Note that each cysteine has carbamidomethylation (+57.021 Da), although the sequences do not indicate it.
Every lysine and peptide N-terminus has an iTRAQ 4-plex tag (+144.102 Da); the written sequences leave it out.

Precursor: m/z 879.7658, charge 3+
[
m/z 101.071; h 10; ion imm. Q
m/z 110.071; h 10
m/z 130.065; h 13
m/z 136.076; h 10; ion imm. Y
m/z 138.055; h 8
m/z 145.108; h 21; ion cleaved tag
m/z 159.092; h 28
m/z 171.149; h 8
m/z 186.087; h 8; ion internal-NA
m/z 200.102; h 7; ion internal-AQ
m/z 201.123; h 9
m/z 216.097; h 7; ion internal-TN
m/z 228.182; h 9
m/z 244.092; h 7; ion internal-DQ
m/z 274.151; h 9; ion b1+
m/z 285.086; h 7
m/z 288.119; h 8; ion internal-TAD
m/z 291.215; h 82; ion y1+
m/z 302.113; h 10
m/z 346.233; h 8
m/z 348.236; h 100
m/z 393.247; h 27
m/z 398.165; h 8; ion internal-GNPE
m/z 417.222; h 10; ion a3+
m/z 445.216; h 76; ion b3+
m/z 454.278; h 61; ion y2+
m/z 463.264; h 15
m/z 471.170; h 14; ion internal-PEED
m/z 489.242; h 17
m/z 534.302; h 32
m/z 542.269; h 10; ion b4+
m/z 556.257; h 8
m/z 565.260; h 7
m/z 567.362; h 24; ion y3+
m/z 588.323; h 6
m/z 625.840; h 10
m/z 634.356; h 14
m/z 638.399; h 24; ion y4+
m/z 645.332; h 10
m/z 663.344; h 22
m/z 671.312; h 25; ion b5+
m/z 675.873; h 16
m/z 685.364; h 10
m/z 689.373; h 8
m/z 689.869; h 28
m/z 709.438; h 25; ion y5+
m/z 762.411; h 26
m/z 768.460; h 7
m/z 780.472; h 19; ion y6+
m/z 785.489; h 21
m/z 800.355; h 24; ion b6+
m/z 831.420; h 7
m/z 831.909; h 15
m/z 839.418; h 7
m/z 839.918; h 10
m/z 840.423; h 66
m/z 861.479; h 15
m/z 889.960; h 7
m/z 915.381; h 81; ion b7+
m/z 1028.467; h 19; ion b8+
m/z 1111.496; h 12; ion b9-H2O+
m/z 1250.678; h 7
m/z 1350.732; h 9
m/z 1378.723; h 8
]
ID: EGNPEEDITADQTNAQAAALYK, 0.99
Share of listed intensity explained: 48% | Source protein: Macrophage-capping protein (Capg, Q99LB4) | Taxon: Mus musculus | Measured neutral mass: 2636.276 Da | Order not shown by the fragments: G2-N3, T9-Q16

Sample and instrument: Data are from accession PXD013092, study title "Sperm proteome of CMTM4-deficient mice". Sample organism: Mus musculus. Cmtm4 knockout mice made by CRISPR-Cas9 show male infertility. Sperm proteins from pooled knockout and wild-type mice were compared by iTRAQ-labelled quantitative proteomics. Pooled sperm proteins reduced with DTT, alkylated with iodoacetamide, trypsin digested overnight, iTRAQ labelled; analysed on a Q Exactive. The sample: material: sperm; itraq mix: Cmtm4 knockout and wild type. Protease: trypsin. The data come from Q Exactive.